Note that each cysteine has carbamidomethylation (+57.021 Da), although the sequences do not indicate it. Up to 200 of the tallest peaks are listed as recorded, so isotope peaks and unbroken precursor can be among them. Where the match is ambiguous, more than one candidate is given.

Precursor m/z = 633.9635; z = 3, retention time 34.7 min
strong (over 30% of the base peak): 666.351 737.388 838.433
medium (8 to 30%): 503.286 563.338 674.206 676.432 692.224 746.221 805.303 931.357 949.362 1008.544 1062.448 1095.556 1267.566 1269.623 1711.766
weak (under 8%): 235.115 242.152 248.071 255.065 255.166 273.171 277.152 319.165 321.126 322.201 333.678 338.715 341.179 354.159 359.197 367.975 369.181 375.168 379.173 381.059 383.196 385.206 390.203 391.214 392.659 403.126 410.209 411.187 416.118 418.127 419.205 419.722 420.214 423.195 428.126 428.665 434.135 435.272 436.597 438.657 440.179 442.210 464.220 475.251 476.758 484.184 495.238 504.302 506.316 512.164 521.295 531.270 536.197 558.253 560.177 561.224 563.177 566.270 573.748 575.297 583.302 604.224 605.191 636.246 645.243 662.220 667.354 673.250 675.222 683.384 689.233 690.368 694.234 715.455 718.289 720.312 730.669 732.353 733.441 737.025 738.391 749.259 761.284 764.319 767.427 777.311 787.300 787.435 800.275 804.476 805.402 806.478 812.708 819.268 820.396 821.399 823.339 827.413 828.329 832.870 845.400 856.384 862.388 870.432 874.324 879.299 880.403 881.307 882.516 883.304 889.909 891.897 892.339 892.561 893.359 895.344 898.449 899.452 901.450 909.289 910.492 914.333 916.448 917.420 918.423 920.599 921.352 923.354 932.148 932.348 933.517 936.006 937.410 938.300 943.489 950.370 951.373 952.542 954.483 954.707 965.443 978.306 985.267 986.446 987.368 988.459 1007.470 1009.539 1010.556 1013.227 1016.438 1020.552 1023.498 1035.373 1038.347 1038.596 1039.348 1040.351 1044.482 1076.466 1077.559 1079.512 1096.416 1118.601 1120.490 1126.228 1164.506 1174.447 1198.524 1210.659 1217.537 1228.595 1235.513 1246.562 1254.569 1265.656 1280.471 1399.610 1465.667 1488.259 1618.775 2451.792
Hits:
#1 SCADEELSGITAYLADGK	0.99
Calculated mass: 1898.8568 Da | Bonds covered: 13 of 17 | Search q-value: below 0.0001 | Residues the ladder does not order: S1-C2, A3-D4, D16-K18
Assignments:
248.071,b2+
319.165,y3+
333.678,y6++
359.197,int(SGIT)
390.203,y4+
419.722,y8++
434.135,b4+
503.286,y5+
563.177,b5+
666.351,y6+
667.354,y6+ 13C
692.224,b6+
737.388,y7+
738.391,y7+ 13C
777.311,a7+
787.300,b7-H2O+
805.303,b7+
838.433,y8+
874.324,b8-H2O+
892.339,b8+
931.357,b9-H2O+
933.517,y9-H2O+
949.362,b9+
950.370,b9+ 13C
951.373,b9+ 13C2
1008.544,y10+
1009.539,y10+ 13C
1062.448,b10+
1077.559,y11-H2O+

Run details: The sample was obtained from Phytophthora nicotianae. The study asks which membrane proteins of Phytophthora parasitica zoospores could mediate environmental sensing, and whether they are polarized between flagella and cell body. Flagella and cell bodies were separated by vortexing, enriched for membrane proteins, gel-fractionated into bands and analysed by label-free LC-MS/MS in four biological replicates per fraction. Conditions of this sample: material: zoospore flagella membrane fraction; time: zoospore stage; medium: V8 liquid medium, then 2% water agar for 7 days, zoospores released in water; extract: membrane-enriched (Mem-PER), SDS-PAGE gel band in-gel tryptic digest. Proteins were subjected to digestion with trypsin. Source instrument: timsTOF Pro.